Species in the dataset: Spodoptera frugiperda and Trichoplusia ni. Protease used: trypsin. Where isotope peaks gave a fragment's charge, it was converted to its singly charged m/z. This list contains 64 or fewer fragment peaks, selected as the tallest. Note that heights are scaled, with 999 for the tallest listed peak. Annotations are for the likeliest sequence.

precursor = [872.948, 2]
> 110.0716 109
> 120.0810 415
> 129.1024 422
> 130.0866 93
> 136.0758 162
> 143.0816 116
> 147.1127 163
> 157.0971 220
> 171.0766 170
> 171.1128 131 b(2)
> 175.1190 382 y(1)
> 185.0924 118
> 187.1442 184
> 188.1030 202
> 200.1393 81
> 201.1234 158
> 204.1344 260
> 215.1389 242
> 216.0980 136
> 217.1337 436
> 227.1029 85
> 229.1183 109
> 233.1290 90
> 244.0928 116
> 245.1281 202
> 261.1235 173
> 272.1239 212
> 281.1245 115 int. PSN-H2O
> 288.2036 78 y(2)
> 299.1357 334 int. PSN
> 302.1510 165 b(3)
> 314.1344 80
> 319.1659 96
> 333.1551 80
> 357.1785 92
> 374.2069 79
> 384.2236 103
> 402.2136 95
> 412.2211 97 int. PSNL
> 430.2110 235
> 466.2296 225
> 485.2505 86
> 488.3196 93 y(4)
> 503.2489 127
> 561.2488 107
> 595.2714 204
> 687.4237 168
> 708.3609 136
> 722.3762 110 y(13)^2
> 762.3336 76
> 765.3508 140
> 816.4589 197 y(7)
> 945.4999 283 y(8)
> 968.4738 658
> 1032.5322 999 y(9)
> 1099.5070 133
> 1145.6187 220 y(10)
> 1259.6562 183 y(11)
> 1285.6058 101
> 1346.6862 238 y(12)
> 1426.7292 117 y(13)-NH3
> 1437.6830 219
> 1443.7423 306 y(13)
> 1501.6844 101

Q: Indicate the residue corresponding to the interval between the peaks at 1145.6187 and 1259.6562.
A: The interval measures 114.0375 and matches asparagine (N), residue mass 114.0429.

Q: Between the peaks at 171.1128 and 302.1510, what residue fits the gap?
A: The gap amounts to 131.0382; the matching residue is methionine (M) at residue mass 131.0405.

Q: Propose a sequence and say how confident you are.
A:
1. LGMPSNLSEEAQSLLR - 0.99